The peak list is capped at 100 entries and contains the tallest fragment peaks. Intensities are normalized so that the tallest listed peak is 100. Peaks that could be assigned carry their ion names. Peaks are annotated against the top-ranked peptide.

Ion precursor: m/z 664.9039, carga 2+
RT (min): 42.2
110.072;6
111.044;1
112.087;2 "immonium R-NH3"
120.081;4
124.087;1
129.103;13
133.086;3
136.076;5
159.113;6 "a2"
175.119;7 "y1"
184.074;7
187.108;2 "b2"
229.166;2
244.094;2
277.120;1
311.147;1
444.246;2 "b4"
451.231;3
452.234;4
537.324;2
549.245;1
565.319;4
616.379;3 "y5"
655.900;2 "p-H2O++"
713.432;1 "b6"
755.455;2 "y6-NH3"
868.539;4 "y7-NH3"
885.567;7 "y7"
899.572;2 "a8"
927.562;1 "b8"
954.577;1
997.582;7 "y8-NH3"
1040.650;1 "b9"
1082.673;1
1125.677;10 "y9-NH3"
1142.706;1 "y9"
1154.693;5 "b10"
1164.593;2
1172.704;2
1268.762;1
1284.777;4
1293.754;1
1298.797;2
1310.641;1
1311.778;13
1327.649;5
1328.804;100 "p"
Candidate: SVKELRTILNR
Match probability: 99%
PTMs: none
Elemental formula: C57H105N19O17
Matched intensity: 64%
Bond coverage: 6 of 10
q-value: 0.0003
Source protein: Calpain-1 catalytic subunit (CAPN1, P07384)
Neutral mass: 1327.793 Da

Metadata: The biological material was derived from Homo sapiens. Recorded for this sample: material: lung tumor tissue; clinical group: non-small cell lung carcinoma; extract: MHC class I immunoprecipitation (W6/32), eluted peptides. Keep in mind that nobody digested this sample with a protease before measuring it. Analysis was carried out on orbitrap.